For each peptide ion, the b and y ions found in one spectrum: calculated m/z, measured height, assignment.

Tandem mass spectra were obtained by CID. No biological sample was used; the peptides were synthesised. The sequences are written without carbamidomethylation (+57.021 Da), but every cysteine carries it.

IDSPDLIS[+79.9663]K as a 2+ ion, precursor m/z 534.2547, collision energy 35
229.12/0.56 [b2]
270.64/0.02 [y4 2+]
314.11/0.18 [y2]
316.15/0.24 [b3]
376.68/0.02 [y6 2+]
413.20/0.02 [b4]
420.20/0.18 [y7 2+]
427.20/0.08 [y3]
477.71/0.09 [y8 2+]
528.23/0.02 [b5]
540.28/0.02 [y4]
641.31/0.07 [b6]
655.31/0.11 [y5]
752.36/0.43 [y6]
754.40/0.10 [b7]
839.39/1.00 [y7]
921.40/0.02 [b8]
954.42/0.16 [y8]

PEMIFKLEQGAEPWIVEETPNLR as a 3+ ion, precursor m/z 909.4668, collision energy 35
358.14/0.08 [b3]
471.23/0.08 [b4]
499.30/0.54 [y4]
558.79/0.12 [b9 2+]
600.35/0.42 [y5]
618.30/0.12 [b5]
622.82/0.08 [b11 2+]
628.84/0.04 [y10 2+]
677.36/1.00 [y11 2+]
687.34/0.29 [b12 2+]
729.39/0.42 [y6]
735.87/0.12 [b13 2+]
741.88/0.21 [y12 2+]
746.39/0.17 [b6]
777.40/0.08 [y13 2+]
805.91/0.04 [y14 2+]
828.91/0.38 [b14 2+]
858.43/0.83 [y7]
859.47/0.38 [b7]
869.94/0.12 [y15 2+]
885.45/0.83 [b15 2+]
934.98/0.29 [b16 2+]
957.50/1.00 [y8]
988.52/0.17 [b8]
999.51/0.29 [b17 2+]
1055.05/0.04 [y18 2+]
1064.03/0.38 [b18 2+]
1070.58/0.33 [y9]
1114.55/0.67 [b19 2+]
1116.58/0.17 [b9]
1128.59/0.12 [y19 2+]
1185.13/0.08 [y20 2+]
1244.63/0.21 [b11]
1250.65/0.17 [y21 2+]
1256.66/0.21 [y10]
1276.64/0.08 [b22 2+]
1315.17/0.04 [y22 2+]
1353.72/0.33 [y11]
1373.68/0.88 [b12]

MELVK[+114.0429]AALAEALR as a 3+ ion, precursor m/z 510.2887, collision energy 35
175.12/0.07 [y1]
244.65/0.04 [y4 2+]
261.09/0.17 [b2]
280.16/0.07 [y5 2+]
288.20/0.14 [y2]
336.71/0.17 [y6 2+]
358.19/0.04 [b5 2+]
359.24/0.31 [y3]
372.22/0.07 [y7 2+]
374.17/0.17 [b3]
393.71/0.03 [b6 2+]
407.74/0.06 [y8 2+]
429.23/0.14 [b7 2+]
473.24/0.67 [b4]
485.77/0.45 [b8 2+]
488.28/0.74 [y4]
521.29/0.09 [b9 2+]
528.81/0.13 [y9 2+]
559.32/1.00 [y5]
578.35/0.15 [y10 2+]
585.81/0.14 [b10 2+]
621.33/0.15 [b11 2+]
634.89/0.67 [y11 2+]
672.40/0.51 [y6]
677.87/0.05 [b12 2+]
699.41/0.23 [y12 2+]
715.38/0.08 [b5]
743.44/0.08 [y7]
786.42/0.06 [b6]
814.48/0.05 [y8]
857.45/0.16 [b7]
970.54/0.04 [b8]

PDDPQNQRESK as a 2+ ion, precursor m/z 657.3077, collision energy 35
213.09/0.02 [b2]
234.14/0.04 [y2]
328.11/0.15 [b3]
476.22/0.03 [b8 2+]
493.75/1.00 [y8 2+]
519.29/0.03 [y4]
540.74/0.02 [b9 2+]
551.27/0.55 [y9 2+]
553.23/0.01 [b5]
584.25/0.04 [b10 2+]
608.78/0.06 [y10 2+]
667.27/0.01 [b6]
761.39/0.05 [y6]
795.33/0.01 [b7]
889.45/0.01 [y7]
986.50/0.24 [y8]
1080.47/0.06 [b9]
1167.50/0.02 [b10]

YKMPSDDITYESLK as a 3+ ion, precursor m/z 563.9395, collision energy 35
292.17/0.08 [b2]
320.17/0.04 [y5 2+]
347.23/0.04 [y3]
361.66/0.03 [b6 2+]
370.69/0.22 [y6 2+]
419.18/0.11 [b7 2+]
423.21/0.05 [b3]
427.24/0.09 [y7 2+]
476.27/0.67 [y4]
484.75/0.02 [y8 2+]
526.24/0.19 [b9 2+]
542.26/0.01 [y9 2+]
607.29/0.03 [b5]
634.31/0.08 [y11 2+]
639.33/0.44 [y5]
672.29/0.04 [b11 2+]
699.83/0.23 [y12 2+]
722.32/0.07 [b6]
740.38/1.00 [y6]
763.87/0.04 [y13 2+]
772.35/0.03 [b13 2+]
837.34/0.23 [b7]
853.47/0.06 [y7]
950.43/0.14 [b8]
968.49/0.02 [y8]
1051.48/0.02 [b9]

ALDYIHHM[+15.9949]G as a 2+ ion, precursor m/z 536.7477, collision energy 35
185.13/0.17 [b2]
223.07/0.11 [y2]
249.10/0.03 [y4 2+]
300.16/0.31 [b3]
357.18/0.02 [b6 2+]
360.13/0.35 [y3]
387.17/0.15 [y6 2+]
425.71/0.05 [b7 2+]
444.69/1.00 [y7 2+]
463.22/0.35 [b4]
497.19/0.69 [y4]
499.23/0.36 [b8 2+]
501.23/0.25 [y8 2+]
576.30/0.14 [b5]
610.28/0.37 [y5]
713.36/0.27 [b6]
773.34/0.35 [y6]
850.42/0.19 [b7]
888.37/0.79 [y7]

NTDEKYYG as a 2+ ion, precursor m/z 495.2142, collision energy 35
216.10/0.40 [b2]
239.10/0.20 [y2]
438.19/0.20 [y7 2+]
457.70/0.55 [b7 2+]
460.17/0.05 [b4]
530.26/0.05 [y4]
659.30/0.20 [y5]
751.33/0.40 [b6]
774.33/1.00 [y6]

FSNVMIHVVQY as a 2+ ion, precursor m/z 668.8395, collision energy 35
235.11/0.03 [b2]
310.14/0.27 [y2]
349.15/0.05 [b3]
409.21/0.05 [y3]
448.22/0.11 [b4]
464.74/0.05 [b8 2+]
508.28/0.04 [y4]
514.27/0.15 [b9 2+]
551.79/0.02 [y9 2+]
578.30/1.00 [b10 2+]
579.26/0.47 [b5]
595.31/0.02 [y10 2+]
645.34/0.37 [y5]
692.34/0.12 [b6]
758.42/0.12 [y6]
829.40/0.06 [b7]
889.46/0.28 [y7]
928.47/0.12 [b8]
988.53/0.05 [y8]
1027.54/0.87 [b9]
1102.57/0.04 [y9]
1155.60/0.13 [b10]